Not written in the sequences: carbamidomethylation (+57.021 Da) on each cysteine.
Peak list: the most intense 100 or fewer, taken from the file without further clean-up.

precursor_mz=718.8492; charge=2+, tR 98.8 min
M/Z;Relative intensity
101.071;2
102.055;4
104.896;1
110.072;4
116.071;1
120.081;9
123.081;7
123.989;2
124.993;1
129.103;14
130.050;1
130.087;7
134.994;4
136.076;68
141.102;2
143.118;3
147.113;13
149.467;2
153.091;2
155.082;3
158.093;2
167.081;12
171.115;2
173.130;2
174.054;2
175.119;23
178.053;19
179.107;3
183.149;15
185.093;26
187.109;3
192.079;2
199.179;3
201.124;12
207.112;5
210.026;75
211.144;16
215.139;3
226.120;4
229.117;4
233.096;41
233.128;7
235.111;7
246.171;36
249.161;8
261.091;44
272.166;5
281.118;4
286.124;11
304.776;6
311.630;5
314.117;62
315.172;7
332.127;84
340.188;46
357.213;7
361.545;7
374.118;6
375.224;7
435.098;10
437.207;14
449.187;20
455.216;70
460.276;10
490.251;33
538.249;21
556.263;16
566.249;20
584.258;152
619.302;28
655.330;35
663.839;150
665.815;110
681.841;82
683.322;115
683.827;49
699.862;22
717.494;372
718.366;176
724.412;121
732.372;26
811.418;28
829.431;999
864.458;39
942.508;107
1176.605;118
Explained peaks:
y1 147.11
y3 375.22
y4 490.25
y6 732.37
y7 829.43
y8 942.51
y10 1176.61
b2 261.09
b3 332.13
y1-H2O 129.10
y1-NH3 130.09
y3-H2O 357.21
y7-H2O 811.42
b3-H2O 314.12
a1 102.06
a2 233.10
IP-CO internal 183.15
EV-CO internal 201.12
IP internal 211.14
EV internal 229.12
PLE internal 340.19
EDE internal 374.12
PLED internal 455.22
PLEDE internal 584.26
PLEDEV internal 683.32
imm. Y 136.08
Possible identities: {"EMAYIPLEDEVK": 0.98}
Molecular formula: C64H101N13O22S
Error: -4.6 ppm
Matched intensity: 56%
Backbone bonds with an ion: 8 of 11
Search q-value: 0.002
Species: Chlamydomonas reinhardtii
Measured neutral mass: 1435.684 Da
Order not fixed by the main ion series: E1-M2, L7-E8, E10-V11

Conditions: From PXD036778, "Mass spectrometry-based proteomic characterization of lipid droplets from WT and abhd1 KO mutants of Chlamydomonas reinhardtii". Sample species: Chlamydomonas reinhardtii. Experimental condition: material: isolated lipid droplets; treatment: nitrogen starvation; genotype: abhd1-1 knockout. Protein cleavage by trypsin. Acquisition instrument: Q Exactive HF.